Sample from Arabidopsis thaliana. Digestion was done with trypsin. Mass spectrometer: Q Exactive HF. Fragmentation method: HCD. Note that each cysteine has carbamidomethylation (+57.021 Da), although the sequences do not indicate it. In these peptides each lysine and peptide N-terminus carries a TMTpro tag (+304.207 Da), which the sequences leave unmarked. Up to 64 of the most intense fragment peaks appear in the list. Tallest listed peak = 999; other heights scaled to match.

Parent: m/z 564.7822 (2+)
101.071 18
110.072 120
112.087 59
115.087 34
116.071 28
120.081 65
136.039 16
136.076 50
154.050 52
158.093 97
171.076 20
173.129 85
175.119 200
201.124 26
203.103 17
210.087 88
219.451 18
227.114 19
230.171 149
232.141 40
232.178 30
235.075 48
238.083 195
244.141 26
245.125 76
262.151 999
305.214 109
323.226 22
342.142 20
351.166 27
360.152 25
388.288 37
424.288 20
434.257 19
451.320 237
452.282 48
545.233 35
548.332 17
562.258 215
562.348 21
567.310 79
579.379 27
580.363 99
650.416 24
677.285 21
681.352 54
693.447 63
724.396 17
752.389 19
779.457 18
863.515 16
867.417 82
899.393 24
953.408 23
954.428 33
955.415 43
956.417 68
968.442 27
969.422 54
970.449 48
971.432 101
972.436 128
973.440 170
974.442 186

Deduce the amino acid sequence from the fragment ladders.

The precursor sits at m/z 564.7822 with charge 2+, so the neutral mass is 1127.550 Da.

The y-ion series, read from the C-terminus, with a start of 19.018 (water plus a proton):
y1 175.119: +156.101 = R
y2 262.151: +87.032 = S
y? 562.258: +300.107 = a gap that may be H + Y, or N + W (this step gives no order)
y? 677.285: +115.027 = D
Delta (MH+ - last y): 451.27 = F with the terminal +304.21

b ions, from the N-terminus, starting at a proton (1.007):
b1 452.282: +451.275 = F with the terminal +304.21
b2 567.310: +115.028 = D
b3 681.352: +114.042 = N
b4 752.389: +71.037 = A
b5 867.417: +115.028 = D
Remainder from the last b ion to MH+ minus water: 243.13 = a gap that may be R + S (this step gives no order)

The spectrum matches FDNADSR, whose calculated mass is 1127.553 Da.

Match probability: 99%
Peak annotations: y2 262.15, y5 562.26, y1 175.12, whole tag 305.21, y1-NH3 158.09, b5 867.42, b2 567.31, y2-NH3 245.13, imm(F) 120.08, imm(R-NH3) 112.09, b3 681.35, b1 452.28, y5-NH3 545.23, y2-H2O 244.14, y3-NH3 360.15, y6 677.29, a1 424.29, b4 752.39, a4 724.40